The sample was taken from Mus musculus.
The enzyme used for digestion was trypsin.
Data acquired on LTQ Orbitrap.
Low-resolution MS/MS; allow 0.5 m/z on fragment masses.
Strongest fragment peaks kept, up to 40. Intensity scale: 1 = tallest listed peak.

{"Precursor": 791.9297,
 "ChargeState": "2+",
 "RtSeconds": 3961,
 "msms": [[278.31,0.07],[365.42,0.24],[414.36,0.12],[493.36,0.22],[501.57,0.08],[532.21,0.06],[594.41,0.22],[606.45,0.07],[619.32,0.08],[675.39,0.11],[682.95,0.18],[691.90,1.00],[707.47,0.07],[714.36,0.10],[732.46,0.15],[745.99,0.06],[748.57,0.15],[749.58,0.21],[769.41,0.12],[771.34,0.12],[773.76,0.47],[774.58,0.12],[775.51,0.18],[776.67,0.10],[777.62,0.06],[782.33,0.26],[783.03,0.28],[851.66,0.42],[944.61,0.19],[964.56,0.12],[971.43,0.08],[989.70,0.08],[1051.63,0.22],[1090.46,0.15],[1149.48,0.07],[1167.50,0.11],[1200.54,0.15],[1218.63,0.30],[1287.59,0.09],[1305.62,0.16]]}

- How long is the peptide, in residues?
  Residue count: 16.

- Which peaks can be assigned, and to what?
  y2+ +PR[Label:13C(6)]	278.31
y3+ +S	365.42
y5+ +GA	493.36
y6+ +T	594.41
y7+ +L	707.47
y9+ +GS	851.66
y10+ +L	964.56
y11+ +S	1051.63
y14++ +PAY	691.90
b5+	532.21
b6+ +S	619.32
b7+ +L	732.46
b10+ +GSL	989.70
b11+ +T	1090.46
b13+ +GA	1218.63
b14+ +S	1305.62
y14-H2O++	682.95
b7-H2O+	714.36
b8-H2O+	771.34
b10-H2O+	971.43
b13-H2O+	1200.54
b14-H2O+	1287.59
parent-H2O++	783.03

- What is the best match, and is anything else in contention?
  LSPAYSLGSLTGASPR[Label:13C(6)], 99%

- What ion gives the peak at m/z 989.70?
  The peak at m/z 989.70 is assigned to b10+, which represents the first 10 residues (LSPAYSLGSL), charge 1+.

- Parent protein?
  Pleckstrin homology-like domain family B member 1 (Phldb1, Q6PDH0), residues 540 to 555.

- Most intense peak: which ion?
  Ion y14++ is the peak at m/z 691.90: the last 14 residues (PAYSLGSLTGASPR), charge 2+.

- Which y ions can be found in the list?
  y2, y3, y5, y6, y7, y9, y10, y11 and y14.